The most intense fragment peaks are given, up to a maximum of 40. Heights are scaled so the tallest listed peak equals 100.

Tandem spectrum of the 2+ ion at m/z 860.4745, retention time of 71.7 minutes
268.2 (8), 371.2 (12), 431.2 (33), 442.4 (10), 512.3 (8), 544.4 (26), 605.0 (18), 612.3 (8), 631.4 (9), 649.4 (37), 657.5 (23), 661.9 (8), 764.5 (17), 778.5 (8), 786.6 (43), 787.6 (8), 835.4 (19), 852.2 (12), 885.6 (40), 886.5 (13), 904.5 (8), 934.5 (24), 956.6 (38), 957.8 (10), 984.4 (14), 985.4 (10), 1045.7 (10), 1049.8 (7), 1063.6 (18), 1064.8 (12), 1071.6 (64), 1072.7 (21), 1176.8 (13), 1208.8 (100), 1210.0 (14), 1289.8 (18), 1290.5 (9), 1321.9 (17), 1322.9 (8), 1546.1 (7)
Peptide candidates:
1. VADLLHDAVEILGAQR [99%]
Modified residues: none; Theoretical neutral mass: 1718.9315 Da; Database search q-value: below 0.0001; Protein's organism: Cutibacterium granulosum; Precursor neutral mass: 1718.934 Da
Ion assignments:
b3-H2O	268.2
a4	371.2
y4	431.2
b5	512.3
y5	544.4
y11^2	605.0
b6-H2O	631.4
b6	649.4
y6	657.5
b7	764.5
y7	786.6
y7 iso1	787.6
b8	835.4
y8	885.6
y8 iso1	886.5
b9	934.5
y9	956.6
y9 iso1	957.8
b10-H2O	1045.7
b10	1063.6
b10 iso1	1064.8
y10	1071.6
y10 iso1	1072.7
b11	1176.8
y11	1208.8
y11 iso1	1210.0
b12	1289.8
y12	1321.9
y12 iso1	1322.9
b15	1546.1

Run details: Sample from Cutibacterium granulosum DSM 20700. The peptides result from digestion with trypsin. Fragmentation: CID; instrument: Orbitrap Fusion Lumos. Fragments were measured at unit resolution, so match them within 0.5 m/z.